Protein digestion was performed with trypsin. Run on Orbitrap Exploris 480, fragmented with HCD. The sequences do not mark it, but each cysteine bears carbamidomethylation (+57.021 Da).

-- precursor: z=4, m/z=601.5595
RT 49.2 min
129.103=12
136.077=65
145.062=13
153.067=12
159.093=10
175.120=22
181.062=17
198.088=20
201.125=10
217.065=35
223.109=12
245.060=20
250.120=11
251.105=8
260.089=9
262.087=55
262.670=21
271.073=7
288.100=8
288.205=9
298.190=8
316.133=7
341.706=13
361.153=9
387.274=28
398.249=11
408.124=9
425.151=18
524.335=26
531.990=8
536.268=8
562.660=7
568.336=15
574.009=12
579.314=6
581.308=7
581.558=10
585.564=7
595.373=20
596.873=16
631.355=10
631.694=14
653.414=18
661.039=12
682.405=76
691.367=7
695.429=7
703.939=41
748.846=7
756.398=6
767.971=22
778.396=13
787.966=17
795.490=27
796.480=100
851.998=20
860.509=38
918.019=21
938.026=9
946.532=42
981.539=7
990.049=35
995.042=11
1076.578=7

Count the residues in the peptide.
The peptide is 21 residues long.

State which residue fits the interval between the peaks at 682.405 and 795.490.
The gap is 113.085, which matches leucine or isoleucine (L/I), residue mass 113.084.

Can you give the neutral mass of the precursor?
Neutral mass = 4 × (m/z − 1.00728) = 2402.209 Da.

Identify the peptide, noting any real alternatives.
{"M[Oxidation]NYSGDQGQTIRQLISAHVLR": 0.99}

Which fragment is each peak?
y1 175.120
y2 288.205
y3 387.274
y4 524.335
y4(2+) 262.670
y5 595.373
y5(2+) 298.190
y6 682.405
y6(2+) 341.706
y7 795.490
y7(2+) 398.249
y10(2+) 596.873
y11(2+) 653.414
y12(2+) 703.939
y13(2+) 767.971
y14(2+) 796.480
y15(2+) 860.509
y15(3+) 574.009
y16(2+) 918.019
y17(2+) 946.532
y17(3+) 631.355
y18(2+) 990.049
b2 262.087
b3 425.151
y12-17(2+) 695.429
y14-17(2+) 787.966
y15-17(2+) 851.998
y17-17(2+) 938.026
y18-17(2+) 981.539
b2-64 198.088
b2-17 245.060
b3-64 361.153
b3-17 408.124
precursor-64(4+) 585.564
internal SG 145.062
internal IS 201.125
internal YS-28 223.109
internal YS 251.105
internal SGD 260.089
imm(Y) 136.077
y17(3+) isotope 631.694

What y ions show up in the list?
y1, y2, y3, y4, y5, y6, y7, y10, y11, y12, y13, y14, y15, y16, y17 and y18.

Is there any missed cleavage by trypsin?
The sequence shows 1: after R12.

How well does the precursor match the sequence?
The m/z calculates to 601.5604, so the error is -1.5 ppm.